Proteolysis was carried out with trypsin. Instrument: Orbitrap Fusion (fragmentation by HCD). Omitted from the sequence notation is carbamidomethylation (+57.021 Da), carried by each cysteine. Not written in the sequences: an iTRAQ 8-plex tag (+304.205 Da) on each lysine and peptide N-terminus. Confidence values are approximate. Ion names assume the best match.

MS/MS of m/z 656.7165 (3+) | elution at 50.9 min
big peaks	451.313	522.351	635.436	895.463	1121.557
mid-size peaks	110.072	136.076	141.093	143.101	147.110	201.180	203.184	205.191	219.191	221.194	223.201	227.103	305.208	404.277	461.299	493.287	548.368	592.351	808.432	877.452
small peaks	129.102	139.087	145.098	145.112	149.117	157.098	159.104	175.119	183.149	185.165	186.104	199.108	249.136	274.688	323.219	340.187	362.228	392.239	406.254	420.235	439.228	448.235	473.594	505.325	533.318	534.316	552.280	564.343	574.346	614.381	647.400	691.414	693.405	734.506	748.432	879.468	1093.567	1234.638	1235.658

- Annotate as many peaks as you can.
  451.313 = y1, 522.351 = y2, 635.436 = y3, 734.506 = y4, 406.254 = b1, 493.287 = b2, 592.351 = b3, 693.405 = b4, 808.432 = b5, 895.463 = b6, 1121.557 = b8, 1234.638 = b9, 505.325 = y2-NH3, 574.346 = b3-H2O, 877.452 = b6-H2O, 1093.567 = a8, 199.108 = int(PE-CO), 227.103 = int(PE), 340.187 = int(PEL)

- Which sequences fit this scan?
  TSVTDSPELVLAK, 0.99

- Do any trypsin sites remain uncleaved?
  It has none.

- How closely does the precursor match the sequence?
  The expected m/z is 656.7206, making the error -6.3 ppm.

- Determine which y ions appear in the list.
  y1, y2, y3 and y4.